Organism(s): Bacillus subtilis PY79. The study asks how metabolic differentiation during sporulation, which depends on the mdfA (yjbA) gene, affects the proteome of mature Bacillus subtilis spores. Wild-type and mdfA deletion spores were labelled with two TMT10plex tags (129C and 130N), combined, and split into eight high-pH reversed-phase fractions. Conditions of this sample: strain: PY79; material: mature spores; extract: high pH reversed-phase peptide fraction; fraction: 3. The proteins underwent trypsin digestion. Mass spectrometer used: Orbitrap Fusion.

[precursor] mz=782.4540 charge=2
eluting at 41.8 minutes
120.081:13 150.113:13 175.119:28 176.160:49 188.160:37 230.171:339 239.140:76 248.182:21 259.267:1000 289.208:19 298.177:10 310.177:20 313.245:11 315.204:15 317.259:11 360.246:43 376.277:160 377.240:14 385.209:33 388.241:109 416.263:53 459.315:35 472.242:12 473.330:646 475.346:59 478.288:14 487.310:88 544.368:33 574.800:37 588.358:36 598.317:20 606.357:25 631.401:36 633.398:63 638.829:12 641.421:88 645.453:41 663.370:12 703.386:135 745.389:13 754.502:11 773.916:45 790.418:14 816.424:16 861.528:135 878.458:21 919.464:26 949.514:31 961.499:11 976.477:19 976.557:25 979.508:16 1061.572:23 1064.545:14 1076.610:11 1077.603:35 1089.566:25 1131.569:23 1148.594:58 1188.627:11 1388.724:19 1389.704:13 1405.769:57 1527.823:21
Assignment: [TMT6plex]-SAVTDSEGIVK[TMT6plex] (99%)
Modified residues: a TMT 6/10/11-plex tag on the N-terminus and a TMT 6/10/11-plex tag on K11
Elemental formula: C62[13C]8H120N14[15N]2O23
Matched intensity: 33%
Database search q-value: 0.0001
Measured neutral mass: 1562.893 Da
Order not shown by the fragments: S1-A2
Peak annotations:
ion	m/z
whole tag	230.171
y1	376.277
b5	703.386
y6	861.528
b2	388.241
b3	487.310
y2	475.346
a2	360.246
y4	645.453
b4	588.358
y8	1077.603
a3	459.315
b7	919.464
y7	976.557
b9	1089.566
a9	1061.572
b8	976.477
a1	289.208
b6	790.418
b10	1188.627